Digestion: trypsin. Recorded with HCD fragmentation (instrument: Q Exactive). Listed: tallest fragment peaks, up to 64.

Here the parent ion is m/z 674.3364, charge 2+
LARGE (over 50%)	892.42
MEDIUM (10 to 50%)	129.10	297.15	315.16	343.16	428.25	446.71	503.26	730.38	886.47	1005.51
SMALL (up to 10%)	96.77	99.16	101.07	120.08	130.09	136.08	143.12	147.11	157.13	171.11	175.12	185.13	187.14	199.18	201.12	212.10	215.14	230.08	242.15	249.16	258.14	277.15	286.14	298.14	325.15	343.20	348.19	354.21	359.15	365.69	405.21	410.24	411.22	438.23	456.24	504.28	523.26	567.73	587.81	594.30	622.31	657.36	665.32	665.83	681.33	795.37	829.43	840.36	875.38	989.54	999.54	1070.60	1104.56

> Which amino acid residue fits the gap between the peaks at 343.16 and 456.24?
Observed 113.08, residue mass 113.08, matched to leucine or isoleucine (L/I).

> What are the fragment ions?
120.08 -> imm. F, 143.12 -> internal GI-CO, 171.11 -> internal GI, 175.12 -> y1, 212.10 -> internal PN, 230.08 -> b3, 286.14 -> internal DGI, 315.16 -> a4, 325.15 -> b4-H2O, 343.16 -> b4, 428.25 -> a5, 438.23 -> b5-H2O, 446.71 -> y8^2, 456.24 -> b5, 503.26 -> y9^2, 523.26 -> y4, 594.30 -> y5, 665.32 -> prec-H2O^2, 681.33 -> y6, 795.37 -> y7, 892.42 -> y8, 1005.51 -> y9

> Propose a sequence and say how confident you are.
* GDGILPNSASFNR (prob. 99%)

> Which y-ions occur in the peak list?
y1, y4, y5, y6, y7, y8 and y9.

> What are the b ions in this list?
b3, b4 and b5.

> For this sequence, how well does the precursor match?
Calculation gives m/z 674.3362, hence an error of +0.3 ppm.

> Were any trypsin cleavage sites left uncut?
No, none.